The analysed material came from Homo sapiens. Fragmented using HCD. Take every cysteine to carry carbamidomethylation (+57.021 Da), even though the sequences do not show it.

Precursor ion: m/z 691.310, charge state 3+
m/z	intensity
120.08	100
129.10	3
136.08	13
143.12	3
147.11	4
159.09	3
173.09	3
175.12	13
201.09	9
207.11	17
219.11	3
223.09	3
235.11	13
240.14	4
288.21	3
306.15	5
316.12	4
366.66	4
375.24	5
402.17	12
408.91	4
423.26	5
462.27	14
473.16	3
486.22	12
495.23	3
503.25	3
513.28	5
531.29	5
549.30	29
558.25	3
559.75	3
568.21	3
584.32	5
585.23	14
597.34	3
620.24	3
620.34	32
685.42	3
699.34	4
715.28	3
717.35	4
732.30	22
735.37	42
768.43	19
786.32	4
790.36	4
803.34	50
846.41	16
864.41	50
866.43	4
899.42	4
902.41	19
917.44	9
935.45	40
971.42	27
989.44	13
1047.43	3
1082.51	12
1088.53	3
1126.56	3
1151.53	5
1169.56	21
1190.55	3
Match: (ac)-ANDQDFAVSFAEDASSSLR
Probability correct: 0.90
Modified residues: acetylation on the N-terminus; Intensity explained: 65%; Organism: Homo sapiens; Stretches of unproven order: A1-V8
What each peak is:
120.08	100	immonium F
129.10	3	?
136.08	13	?
143.12	3	?
147.11	4	?
159.09	3	?
173.09	3	AE-CO internal
175.12	13	y1
201.09	9	AE internal
207.11	17	SF-CO internal
219.11	3	FA internal
223.09	3	?
235.11	13	SF internal
240.14	4	?
288.21	3	y2
306.15	5	SFA internal
316.12	4	AED internal
366.66	4	?
375.24	5	y3
402.17	12	?
408.91	4	?
423.26	5	?
462.27	14	y4
473.16	3	?
486.22	12	?
495.23	3	?
503.25	3	?
513.28	5	?
531.29	5	y5-H2O
549.30	29	y5
558.25	3	?
559.75	3	?
568.21	3	b5-H2O
584.32	5	?
585.23	14	?
597.34	3	?
620.24	3	?
620.34	32	y6
685.42	3	?
699.34	4	?
715.28	3	b6-H2O
717.35	4	y7-H2O
732.30	22	?
735.37	42	y7
768.43	19	?
786.32	4	b7-H2O
790.36	4	?
803.34	50	?
846.41	16	y8-H2O
864.41	50	y8
866.43	4	?
899.42	4	?
902.41	19	?
917.44	9	y9-H2O
935.45	40	y9
971.42	27	y18-NH3^2
989.44	13	?
1047.43	3	?
1082.51	12	y10
1088.53	3	?
1126.56	3	?
1151.53	5	y11-H2O
1169.56	21	y11
1190.55	3	?